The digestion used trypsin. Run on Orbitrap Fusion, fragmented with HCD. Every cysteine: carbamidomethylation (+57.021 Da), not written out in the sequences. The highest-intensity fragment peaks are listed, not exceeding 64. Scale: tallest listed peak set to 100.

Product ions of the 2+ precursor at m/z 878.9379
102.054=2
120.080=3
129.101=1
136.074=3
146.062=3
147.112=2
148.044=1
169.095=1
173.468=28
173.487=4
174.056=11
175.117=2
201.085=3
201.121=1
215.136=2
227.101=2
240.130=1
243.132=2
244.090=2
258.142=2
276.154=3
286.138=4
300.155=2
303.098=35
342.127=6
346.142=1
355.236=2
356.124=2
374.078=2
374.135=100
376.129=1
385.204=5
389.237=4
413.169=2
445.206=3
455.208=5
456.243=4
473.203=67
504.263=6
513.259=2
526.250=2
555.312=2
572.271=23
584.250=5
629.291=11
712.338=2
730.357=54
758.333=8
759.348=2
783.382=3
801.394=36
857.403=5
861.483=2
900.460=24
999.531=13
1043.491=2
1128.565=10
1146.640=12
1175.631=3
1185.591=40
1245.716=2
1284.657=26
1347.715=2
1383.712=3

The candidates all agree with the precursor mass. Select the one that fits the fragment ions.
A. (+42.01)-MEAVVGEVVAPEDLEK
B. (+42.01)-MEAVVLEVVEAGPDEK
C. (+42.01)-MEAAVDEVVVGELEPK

(+42.01)-MEAVVGEVVAPEDLEK (A).

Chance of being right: 0.99
Assignments:
y1 147.112
y2 276.154
y3 389.237
y4 504.263
y6 730.357
y7 801.394
y8 900.460
y9 999.531
y10 1128.565
y11 1185.591
y12 1284.657
b1 174.056
b2 303.098
b3 374.135
b4 473.203
b5 572.271
b6 629.291
b7 758.333
b8 857.403
y1-H2O 129.101
y2-H2O 258.142
y7-H2O 783.382
b3-H2O 356.124
a1 146.062
a3 346.142
a4 445.206
AP internal 169.095
EA internal 201.085
LE-CO internal 215.136
PE internal 227.101
LE internal 243.132
EAV internal 300.155
PED internal 342.127
VVGE internal 385.204
PEDL internal 455.208
PEDLE internal 584.250
imm E 102.054
Apparently also in the isolation window: GIDQVVPLFVTTALER/2 at m/z 879.49, with y1 175.117, b3 286.138, b5 513.259, y10 1146.640, y11 1245.716